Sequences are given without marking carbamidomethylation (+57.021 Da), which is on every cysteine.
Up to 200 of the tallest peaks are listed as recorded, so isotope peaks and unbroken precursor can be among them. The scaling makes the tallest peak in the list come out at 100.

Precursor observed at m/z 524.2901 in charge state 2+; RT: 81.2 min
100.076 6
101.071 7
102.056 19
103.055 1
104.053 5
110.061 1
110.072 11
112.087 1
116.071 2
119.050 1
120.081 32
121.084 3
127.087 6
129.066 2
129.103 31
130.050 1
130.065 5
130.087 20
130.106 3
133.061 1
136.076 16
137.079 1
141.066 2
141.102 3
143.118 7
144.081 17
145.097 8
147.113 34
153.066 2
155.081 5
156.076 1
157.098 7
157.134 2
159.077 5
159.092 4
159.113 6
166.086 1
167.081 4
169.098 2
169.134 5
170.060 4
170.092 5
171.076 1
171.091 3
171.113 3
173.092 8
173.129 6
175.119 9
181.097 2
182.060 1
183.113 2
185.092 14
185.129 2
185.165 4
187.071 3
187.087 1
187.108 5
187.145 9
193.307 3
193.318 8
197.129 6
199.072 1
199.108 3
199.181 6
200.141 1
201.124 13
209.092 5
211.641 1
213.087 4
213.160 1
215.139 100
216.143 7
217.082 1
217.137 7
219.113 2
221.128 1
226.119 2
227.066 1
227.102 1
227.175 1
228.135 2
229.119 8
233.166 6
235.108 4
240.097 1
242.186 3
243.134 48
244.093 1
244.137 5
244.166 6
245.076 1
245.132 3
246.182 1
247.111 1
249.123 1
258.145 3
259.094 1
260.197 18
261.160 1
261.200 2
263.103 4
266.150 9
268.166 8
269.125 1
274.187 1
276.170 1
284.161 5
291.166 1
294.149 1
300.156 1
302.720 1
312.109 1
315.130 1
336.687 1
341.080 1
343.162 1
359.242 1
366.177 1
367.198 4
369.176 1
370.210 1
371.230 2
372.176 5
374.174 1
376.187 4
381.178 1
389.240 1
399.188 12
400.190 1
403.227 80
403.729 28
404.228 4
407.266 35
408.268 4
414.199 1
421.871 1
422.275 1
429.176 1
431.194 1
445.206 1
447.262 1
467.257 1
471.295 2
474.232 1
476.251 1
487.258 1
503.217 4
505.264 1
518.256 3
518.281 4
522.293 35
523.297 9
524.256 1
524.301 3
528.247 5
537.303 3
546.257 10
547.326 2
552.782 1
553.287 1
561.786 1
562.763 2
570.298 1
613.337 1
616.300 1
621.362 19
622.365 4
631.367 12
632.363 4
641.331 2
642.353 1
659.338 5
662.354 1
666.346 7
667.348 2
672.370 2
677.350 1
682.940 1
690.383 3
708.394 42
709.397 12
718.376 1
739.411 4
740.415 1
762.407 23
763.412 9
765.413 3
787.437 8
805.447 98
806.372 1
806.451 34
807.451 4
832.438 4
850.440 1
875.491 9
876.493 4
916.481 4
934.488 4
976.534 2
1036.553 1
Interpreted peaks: y1 147.113 | y2 260.197 | y3 407.266 | y4 522.293 | y5 621.362 | y6 708.394 | y7 805.447 | y7^2+ 403.227 | y8 934.488 | b2 243.134 | y1-H2O 129.103 | y1-NH3 130.087 | y2-H2O 242.186 | y4-NH3 505.264 | y6-H2O 690.383 | y7-H2O 787.437 | y8-H2O 916.481 | a2 215.139 | int. PS-CO 157.098 | int. SV-CO 159.113 | int. PS-H2O 167.081 | int. SV-H2O 169.098 | int. PS 185.092 | int. SV 187.108 | int. EP-CO 199.108 | int. EP-H2O 209.092 | int. EP 227.102 | int. FL-CO 233.166 | int. N[+0.9840]F-CO 235.108 | int. FL 261.160 | int. N[+0.9840]F 263.103 | int. PSV-H2O 266.150 | int. PSV 284.161 | int. N[+0.9840]FL 376.187 | int. PSVN[+0.9840] 399.188 | int. PSVN[+0.9840]F 546.257 | int. PSVN[+0.9840]FL 659.338 | immonium E 102.056 | immonium F 120.081 | immonium F isotope 121.084 | a2 isotope 216.143 | b2 isotope 244.137 | y2 isotope 261.200 | int. PSVN[+0.9840] isotope 400.190 | y7^2+ isotope 403.729 | y7^2+ 2nd isotope 404.228 | y3 isotope 408.268 | y4 isotope 523.297 | y4 2nd isotope 524.301 | y5 isotope 622.365 | y6 isotope 709.397 | y7 isotope 806.451 | y7 2nd isotope 807.451
Match: IEPSVN[+0.9840]FLK
Assignment confidence: 0.99
Other contenders: none
Modifications: deamidation on N6
Chemical formula: C49H78N10O15
Theoretical neutral mass: 1046.5648 Da
Error: +0.8 ppm
Bonds covered: 8 of 8
Taxon: Homo sapiens
Residues the ladder does not order: none

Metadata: The material is from Homo sapiens. Conditions of this sample: material: saliva; clinical group: healthy; fraction: 5. Proteins were cut into peptides with trypsin. Fragmentation method: HCD.